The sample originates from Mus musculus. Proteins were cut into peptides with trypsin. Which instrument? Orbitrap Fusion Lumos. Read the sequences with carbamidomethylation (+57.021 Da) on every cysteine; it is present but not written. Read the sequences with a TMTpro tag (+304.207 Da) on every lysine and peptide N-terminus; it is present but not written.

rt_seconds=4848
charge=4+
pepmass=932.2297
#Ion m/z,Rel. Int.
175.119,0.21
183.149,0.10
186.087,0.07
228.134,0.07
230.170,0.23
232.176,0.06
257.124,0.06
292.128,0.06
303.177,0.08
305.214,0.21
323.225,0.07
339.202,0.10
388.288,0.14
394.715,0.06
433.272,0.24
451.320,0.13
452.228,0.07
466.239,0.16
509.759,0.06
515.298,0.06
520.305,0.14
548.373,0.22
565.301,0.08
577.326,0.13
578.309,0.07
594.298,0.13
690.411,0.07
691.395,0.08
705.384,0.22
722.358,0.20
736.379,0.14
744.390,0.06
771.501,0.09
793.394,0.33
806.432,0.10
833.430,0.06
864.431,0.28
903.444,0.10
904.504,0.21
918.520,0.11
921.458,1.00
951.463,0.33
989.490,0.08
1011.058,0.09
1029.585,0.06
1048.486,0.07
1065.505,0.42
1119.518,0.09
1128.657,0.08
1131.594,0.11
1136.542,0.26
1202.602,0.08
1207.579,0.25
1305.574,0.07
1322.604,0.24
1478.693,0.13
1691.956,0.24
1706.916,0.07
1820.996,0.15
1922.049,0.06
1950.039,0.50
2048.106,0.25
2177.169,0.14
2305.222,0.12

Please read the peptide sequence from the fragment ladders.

Precursor at m/z 932.2297 and 4+, hence neutral mass 3724.890 Da.

In the y series, reading runs from the C-terminus and begins at water plus a proton (19.018):
y1 175.119: +156.101 = R
y2 303.177: +128.058 = Q
y3 466.239: +163.062 = Y
y4 594.298: +128.059 = Q
y5 722.358: +128.060 = Q
y6 793.394: +71.036 = A
y7 864.431: +71.037 = A
y8 951.463: +87.032 = S
y9 1065.505: +114.042 = N
y10 1136.542: +71.037 = A
y11 1207.579: +71.037 = A
y12 1322.604: +115.025 = D
y? 1478.693: +156.089 = a gap consistent with R, or G + V
Spacing between the final y ion and MH+: 2247.20 = residues not identified by this step

Reading the b ions from the N-terminus, with a proton (1.007) as the start:
b1 433.272: +432.265 = Q with the terminal +304.21
b2 520.305: +87.033 = S
b3 577.326: +57.021 = G
b4 705.384: +128.058 = Q
b5 806.432: +101.048 = T
b6 921.458: +115.026 = D
b8 1131.594: +210.136 = a gap consistent with L/I + P
b10 1691.956: +560.362 = a gap consistent with K(+304.21) + Q
b11 1820.996: +129.040 = E
b12 1950.039: +129.043 = E
b14 2177.169: +227.130 = a gap consistent with A + R, or L/I + N, or Q + V
b? 2305.222: +128.053 = a gap consistent with Q, or A + G

Across the two ladders, b 2177.169 to the complement of y 1478.693: 71.04 = A
Across the two ladders, b 2305.222 to the complement of y 1478.693: 57.01 = G
Across the two ladders, b 2305.222 to the complement of y 1322.604: 99.08 = V

These steps get as far as QSGQTD[210.136 Da][560.362 Da]EE[227.130 Da]AGVDAANSAAQQYQR, leaving the gaps open.

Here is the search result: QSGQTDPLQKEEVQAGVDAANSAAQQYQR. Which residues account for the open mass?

PL weighs 210.137, for the gap of 210.136.
QK[+304.2071] weighs 560.361, for the gap of 560.362.
VQ weighs 227.127, for the gap of 227.130.
Peptide mass: 3724.890 Da (calculated).

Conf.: very strong, 99%
Ions assigned:
175.119 y(1)
186.087 int(GQ)
228.134 int(VQ)
257.124 int(QQ)
292.128 int(QY)
303.177 y(2)
305.214 intact tag
339.202 int(PLQ)
433.272 b(1)
466.239 y(3)
520.305 b(2)
577.326 b(3)
594.298 y(4)
690.411 int(QKE)
691.395 int(KEE)
705.384 b(4)
722.358 y(5)
771.501 int(PLQK)
793.394 y(6)
806.432 b(5)
864.431 y(7)
903.444 b(6)-H2O
921.458 b(6)
951.463 y(8)
1029.585 int(PLQKEE)
1048.486 y(9)-NH3
1065.505 y(9)
1119.518 y(10)-NH3
1131.594 b(8)
1136.542 y(10)
1207.579 y(11)
1305.574 y(12)-NH3
1322.604 y(12)
1478.693 y(14)
1691.956 b(10)
1820.996 b(11)
1922.049 a(12)
1950.039 b(12)
2177.169 b(14)
2305.222 b(16)